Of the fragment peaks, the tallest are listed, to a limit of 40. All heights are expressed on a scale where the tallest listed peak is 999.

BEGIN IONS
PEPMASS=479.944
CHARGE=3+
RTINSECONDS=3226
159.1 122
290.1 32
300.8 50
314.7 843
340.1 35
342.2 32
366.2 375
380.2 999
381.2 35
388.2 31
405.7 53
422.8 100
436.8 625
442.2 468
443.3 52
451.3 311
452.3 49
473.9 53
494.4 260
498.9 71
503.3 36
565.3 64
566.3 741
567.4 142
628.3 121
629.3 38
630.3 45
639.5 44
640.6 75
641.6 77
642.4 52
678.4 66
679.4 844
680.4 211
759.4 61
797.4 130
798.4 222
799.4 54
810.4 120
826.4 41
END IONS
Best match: [TMTpro]-HSAC[Carbamidomethyl]NLK[TMTpro]
Confidence: low, 40%
Runners-up: nothing close
Neutral mass: 1436.810 Da
Peak identities: 300.8 -> b3++, 442.2 -> b1, 443.3 -> b1 isotope, 451.3 -> y1, 452.3 -> y1 isotope, 494.4 -> b6++, 498.9 -> y6++, 678.4 -> y3

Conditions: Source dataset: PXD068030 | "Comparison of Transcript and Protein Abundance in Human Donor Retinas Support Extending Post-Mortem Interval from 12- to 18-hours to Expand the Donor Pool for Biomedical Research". The sample comes from Homo sapiens. The study tested whether extending the post-mortem interval from 12 to 18 hours changes transcript and protein abundance in human donor retinas. Paired eyes from 7 donors were used: the right eye retina was preserved at 12 hours and the left eye at 18 hours. Proteins were measured by TMTpro 16-plex quantitative proteomics, with all samples in one multiplex split into high-pH fractions. Sample conditions: material: retina (macular punch inferior to fovea); mixed in multiplex: post-mortem interval 12 h and 18 h, 7 donors; fraction: high pH fraction 32% acetonitrile. Digest: trypsin. Acquisition details: instrument Orbitrap Eclipse, fragmentation CID. Fragments were measured at unit resolution, so match them within 0.5 m/z.